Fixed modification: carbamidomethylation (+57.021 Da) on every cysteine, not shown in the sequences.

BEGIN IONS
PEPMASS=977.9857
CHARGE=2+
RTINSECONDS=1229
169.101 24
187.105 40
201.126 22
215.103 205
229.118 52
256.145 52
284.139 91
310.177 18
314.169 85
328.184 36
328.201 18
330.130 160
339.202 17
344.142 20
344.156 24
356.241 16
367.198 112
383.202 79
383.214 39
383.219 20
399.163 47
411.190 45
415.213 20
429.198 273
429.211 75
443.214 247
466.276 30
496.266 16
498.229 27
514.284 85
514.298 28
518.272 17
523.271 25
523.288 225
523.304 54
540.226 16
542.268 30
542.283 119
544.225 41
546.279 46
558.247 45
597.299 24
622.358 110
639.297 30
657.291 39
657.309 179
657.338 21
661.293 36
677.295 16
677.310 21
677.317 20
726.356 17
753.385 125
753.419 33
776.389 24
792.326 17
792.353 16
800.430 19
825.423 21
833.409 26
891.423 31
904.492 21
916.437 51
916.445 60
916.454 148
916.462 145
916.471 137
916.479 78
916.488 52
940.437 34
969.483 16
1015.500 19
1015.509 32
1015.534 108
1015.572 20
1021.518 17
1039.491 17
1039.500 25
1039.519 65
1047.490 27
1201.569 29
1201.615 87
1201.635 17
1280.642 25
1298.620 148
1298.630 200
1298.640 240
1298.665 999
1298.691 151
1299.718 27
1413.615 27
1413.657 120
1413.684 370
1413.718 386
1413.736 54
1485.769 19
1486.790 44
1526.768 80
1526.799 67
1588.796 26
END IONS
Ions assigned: 310.177 -> y2 +YK; 367.198 -> y3 +G; 523.288 -> y5 +GV; 622.358 -> y6 +V; 753.385 -> y7 +M; 916.462 -> y8 +Y; 1015.534 -> y9 +V; 1201.615 -> y10 +W; 1298.665 -> y11 +P; 1413.684 -> y12 +D; 1526.768 -> y13 +I; 215.103 -> b2 +VD; 314.169 -> b3 +V; 429.198 -> b4 +D; 542.283 -> b5 +I; 657.309 -> b6 +D; 940.437 -> b8 +PW; 1039.500 -> b9 +V; 1588.796 -> b14; 411.190 -> b4-18; 639.297 -> b6-18; 1021.518 -> b9-18; 187.105 -> a2; 514.284 -> a5; 969.483 -> parent-17^2; 201.126 -> int(DI-28); 229.118 -> int(DI); 256.145 -> int(PW-28); 284.139 -> int(PW); 330.130 -> int(DVD); 443.214 -> int(DVDI); 677.310 -> int(PWVYM)
Top hit: VDVDIDPWVYMVGVGYK (confident)
Mods: none; Chemical formula: C92H135N19O26S; Monoisotopic mass: 1953.9546 Da; Precursor mass error: +1.1 ppm; Intensity explained: 55%; Cleavages seen: 13 of 16; Neutral mass: 1953.957 Da; Residues whose order the peaks leave open: V1-D2, G13-V14, Y16-K17

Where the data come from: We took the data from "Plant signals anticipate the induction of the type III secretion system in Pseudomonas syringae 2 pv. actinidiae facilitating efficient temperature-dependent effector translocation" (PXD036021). The sample under study is from Pseudomonas syringae. Protease used: trypsin. Instrument of acquisition: TripleTOF 5600.